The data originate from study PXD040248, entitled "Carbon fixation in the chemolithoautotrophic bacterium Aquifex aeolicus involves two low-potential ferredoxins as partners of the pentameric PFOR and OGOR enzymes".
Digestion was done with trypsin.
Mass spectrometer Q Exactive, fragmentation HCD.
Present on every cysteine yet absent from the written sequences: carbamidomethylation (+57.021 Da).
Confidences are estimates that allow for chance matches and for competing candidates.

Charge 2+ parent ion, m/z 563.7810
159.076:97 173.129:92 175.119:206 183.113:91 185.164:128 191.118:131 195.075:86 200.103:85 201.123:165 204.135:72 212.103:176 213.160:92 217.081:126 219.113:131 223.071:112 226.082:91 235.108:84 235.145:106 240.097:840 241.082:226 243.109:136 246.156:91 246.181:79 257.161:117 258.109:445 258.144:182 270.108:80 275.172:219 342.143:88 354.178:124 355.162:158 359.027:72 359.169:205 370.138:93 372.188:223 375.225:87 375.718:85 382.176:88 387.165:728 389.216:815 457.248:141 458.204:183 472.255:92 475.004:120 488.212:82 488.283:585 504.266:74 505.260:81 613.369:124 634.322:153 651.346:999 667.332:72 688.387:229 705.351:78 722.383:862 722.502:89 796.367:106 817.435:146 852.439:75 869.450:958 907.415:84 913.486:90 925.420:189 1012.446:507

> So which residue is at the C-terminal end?
K = lysine.

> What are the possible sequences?
EQFAYVNQK
Confidence: very strong, 99%

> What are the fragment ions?
y(5) 651.346, y(7) 869.450, y(6) 722.383, b(2)-H2O 240.097, y(3) 389.216, b(3)-H2O 387.165, y(4) 488.283, b(2) 258.109, b(2)-NH3 241.082, y(3)-NH3 372.188, y(2) 275.172, b(4)-H2O 458.204, y(2)-NH3 258.144, y(5)-NH3 634.322, int. NQ 243.109, int. FA-CO 191.118, int. FA 219.113, y(2)-H2O 257.161, int. FAY 382.176, int. AY 235.108, y(6)-NH3 705.351

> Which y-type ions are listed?
y2, y3, y4, y5, y6 and y7.

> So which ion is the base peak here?
The ion observed at m/z 651.346 is y(5). It represents the last 5 residues (YVNQK), charge 1+.

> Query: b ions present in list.
b2.